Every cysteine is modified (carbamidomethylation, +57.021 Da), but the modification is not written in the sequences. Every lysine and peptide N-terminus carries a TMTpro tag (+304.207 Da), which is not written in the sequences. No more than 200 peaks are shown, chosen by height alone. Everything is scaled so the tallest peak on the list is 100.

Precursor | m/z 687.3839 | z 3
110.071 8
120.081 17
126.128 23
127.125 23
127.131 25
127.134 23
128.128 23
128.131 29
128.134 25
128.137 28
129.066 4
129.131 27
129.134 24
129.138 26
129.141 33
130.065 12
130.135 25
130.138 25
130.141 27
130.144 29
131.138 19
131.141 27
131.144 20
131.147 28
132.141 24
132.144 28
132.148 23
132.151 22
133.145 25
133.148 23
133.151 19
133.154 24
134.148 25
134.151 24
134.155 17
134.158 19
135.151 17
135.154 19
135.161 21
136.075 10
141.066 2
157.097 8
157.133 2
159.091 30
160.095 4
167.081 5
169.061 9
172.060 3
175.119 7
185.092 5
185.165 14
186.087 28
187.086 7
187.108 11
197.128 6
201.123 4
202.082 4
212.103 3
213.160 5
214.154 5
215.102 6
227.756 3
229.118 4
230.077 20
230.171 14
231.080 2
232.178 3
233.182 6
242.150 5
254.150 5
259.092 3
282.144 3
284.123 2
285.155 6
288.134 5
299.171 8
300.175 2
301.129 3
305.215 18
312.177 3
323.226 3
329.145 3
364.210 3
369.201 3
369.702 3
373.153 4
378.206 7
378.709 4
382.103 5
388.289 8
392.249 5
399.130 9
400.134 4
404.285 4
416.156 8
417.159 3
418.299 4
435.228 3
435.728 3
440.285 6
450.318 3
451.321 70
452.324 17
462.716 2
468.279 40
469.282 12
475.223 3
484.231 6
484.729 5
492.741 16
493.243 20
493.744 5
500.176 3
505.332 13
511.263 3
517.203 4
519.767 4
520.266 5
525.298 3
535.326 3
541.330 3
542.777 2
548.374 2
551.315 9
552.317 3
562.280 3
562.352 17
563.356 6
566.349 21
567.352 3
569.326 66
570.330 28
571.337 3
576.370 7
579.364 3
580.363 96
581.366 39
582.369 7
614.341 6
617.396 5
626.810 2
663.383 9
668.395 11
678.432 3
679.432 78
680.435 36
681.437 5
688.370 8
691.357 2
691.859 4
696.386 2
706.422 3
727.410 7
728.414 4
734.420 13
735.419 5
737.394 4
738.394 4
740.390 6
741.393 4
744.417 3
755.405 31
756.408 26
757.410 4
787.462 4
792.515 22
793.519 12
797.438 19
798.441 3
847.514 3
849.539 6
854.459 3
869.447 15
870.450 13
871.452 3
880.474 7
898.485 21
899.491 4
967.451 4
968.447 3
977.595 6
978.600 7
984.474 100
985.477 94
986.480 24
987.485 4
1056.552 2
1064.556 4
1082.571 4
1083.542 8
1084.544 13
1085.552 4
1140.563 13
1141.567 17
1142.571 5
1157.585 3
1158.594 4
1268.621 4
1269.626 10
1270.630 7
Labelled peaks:
m/z 451.32: y1
m/z 580.36: y2
m/z 679.43: y3
m/z 792.52: y4
m/z 977.60: y6
m/z 468.28: b1
m/z 569.33: b2
m/z 755.41: b3
m/z 869.45: b4
m/z 984.47: b5
m/z 1083.54: b6
m/z 1140.56: b7
m/z 1268.62: b8
m/z 562.35: y2-H2O
m/z 551.32: b2-H2O
m/z 737.39: b3-H2O
m/z 967.45: b5-NH3
m/z 440.29: a1
m/z 541.33: a2
m/z 727.41: a3
m/z 157.10: VG internal
m/z 185.17: LV-CO internal
m/z 186.09: GQ internal
m/z 187.11: DV-CO internal
m/z 201.12: VE-CO internal
m/z 202.08: ND-CO internal
m/z 213.16: LV internal
m/z 214.15: QL-CO internal
m/z 215.10: DV internal
m/z 229.12: VE internal
m/z 230.08: ND internal
m/z 242.15: QL internal
m/z 285.16: VGQ internal
m/z 288.13: TW internal
m/z 299.17: GQL internal
m/z 301.13: WN internal
m/z 329.15: NDV internal
m/z 416.16: WND internal
m/z 517.20: TWND internal
m/z 136.08: imm Y
m/z 159.09: imm W
m/z 305.22: whole tag
m/z 126.13: reporter ion
m/z 127.13: reporter ion
m/z 127.13: reporter ion
m/z 127.13: reporter ion
m/z 128.13: reporter ion
m/z 128.13: reporter ion
m/z 128.13: reporter ion
m/z 128.14: reporter ion
m/z 129.13: reporter ion
m/z 129.13: reporter ion
m/z 129.14: reporter ion
m/z 129.14: reporter ion
m/z 130.14: reporter ion
m/z 130.14: reporter ion
m/z 130.14: reporter ion
m/z 130.14: reporter ion
m/z 131.14: reporter ion
m/z 131.14: reporter ion
m/z 131.14: reporter ion
m/z 131.15: reporter ion
m/z 132.14: reporter ion
m/z 132.14: reporter ion
m/z 132.15: reporter ion
m/z 132.15: reporter ion
m/z 133.15: reporter ion
m/z 133.15: reporter ion
m/z 133.15: reporter ion
m/z 133.15: reporter ion
m/z 134.15: reporter ion
m/z 134.15: reporter ion
m/z 134.16: reporter ion
m/z 134.16: reporter ion
m/z 135.15: reporter ion
m/z 135.15: reporter ion
m/z 135.16: reporter ion
m/z 160.10: imm W M+1
m/z 231.08: ND internal M+1
m/z 300.18: GQL internal M+1
m/z 417.16: WND internal M+1
m/z 452.32: y1 M+1
m/z 469.28: b1 M+1
m/z 552.32: b2-H2O M+1
m/z 563.36: y2-H2O M+1
m/z 570.33: b2 M+1
m/z 571.34: b2 M+2
m/z 581.37: y2 M+1
m/z 582.37: y2 M+2
m/z 680.44: y3 M+1
m/z 681.44: y3 M+2
m/z 728.41: a3 M+1
m/z 738.39: b3-H2O M+1
m/z 756.41: b3 M+1
m/z 757.41: b3 M+2
m/z 793.52: y4 M+1
m/z 870.45: b4 M+1
m/z 871.45: b4 M+2
m/z 968.45: b5-NH3 M+1
m/z 978.60: y6 M+1
m/z 985.48: b5 M+1
m/z 986.48: b5 M+2
m/z 987.49: b5 M+3
m/z 1141.57: b7 M+1
m/z 1142.57: b7 M+2
ID: YTWNDVGQLVEK
Match confidence: high
Other possibilities: none close
Mods: only the fixed ones | Share of listed intensity explained: 79% | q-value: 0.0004 | Source protein: Glycogen debranching enzyme (AGL, P35573) | Order taken from the database: none

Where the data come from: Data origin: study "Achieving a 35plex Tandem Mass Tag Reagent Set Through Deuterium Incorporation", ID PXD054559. The analysed material came from Homo sapiens. The sample: material: cells. The proteins underwent trypsin digestion. Precursors were fragmented using HCD.